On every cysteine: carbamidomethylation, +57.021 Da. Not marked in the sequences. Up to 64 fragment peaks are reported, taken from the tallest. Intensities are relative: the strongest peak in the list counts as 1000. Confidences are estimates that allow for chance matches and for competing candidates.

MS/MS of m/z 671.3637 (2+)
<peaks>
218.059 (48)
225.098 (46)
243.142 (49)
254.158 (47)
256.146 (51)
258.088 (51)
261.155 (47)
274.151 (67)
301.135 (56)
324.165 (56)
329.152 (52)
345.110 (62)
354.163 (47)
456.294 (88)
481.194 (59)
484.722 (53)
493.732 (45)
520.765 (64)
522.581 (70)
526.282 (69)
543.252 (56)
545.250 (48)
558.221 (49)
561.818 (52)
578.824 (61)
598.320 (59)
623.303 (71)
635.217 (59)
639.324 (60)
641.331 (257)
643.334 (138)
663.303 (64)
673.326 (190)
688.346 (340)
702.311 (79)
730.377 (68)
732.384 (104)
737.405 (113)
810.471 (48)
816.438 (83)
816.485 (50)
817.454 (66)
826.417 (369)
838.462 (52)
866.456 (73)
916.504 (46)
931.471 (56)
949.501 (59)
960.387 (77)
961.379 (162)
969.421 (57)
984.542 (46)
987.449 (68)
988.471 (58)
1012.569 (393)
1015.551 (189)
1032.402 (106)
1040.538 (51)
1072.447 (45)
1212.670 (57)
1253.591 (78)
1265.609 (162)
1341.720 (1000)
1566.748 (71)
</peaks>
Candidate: ESLPVKPDTVEK (near certain)
Chemical formula: C59H100N14O21
Explained intensity: 33%
Cleavages seen: 6 of 11
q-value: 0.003
From protein: Protein DENND6A (Dennd6a, Q8BH65)
Taxon: Mus musculus
Observed mass: 1340.713 Da
Fragment matches: 526.282 = b5, 598.320 = b11^2, 688.346 = y6, 816.438 = y7, 838.462 = a8, 866.456 = b8, 949.501 = b9-18, 1012.569 = y9, 1212.670 = y11, 1341.720 = precursor

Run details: The sample was prepared from Mus musculus. The sample: material: sperm from caudal epididymis; time: 8 weeks old; multiplexed genotypes: Tmem232 knockout and wild type. The enzyme used for digestion was trypsin. The experiment used timsTOF Pro as its mass spectrometer. Fragment peaks have been charge-reduced to 1+ wherever their charge could be determined.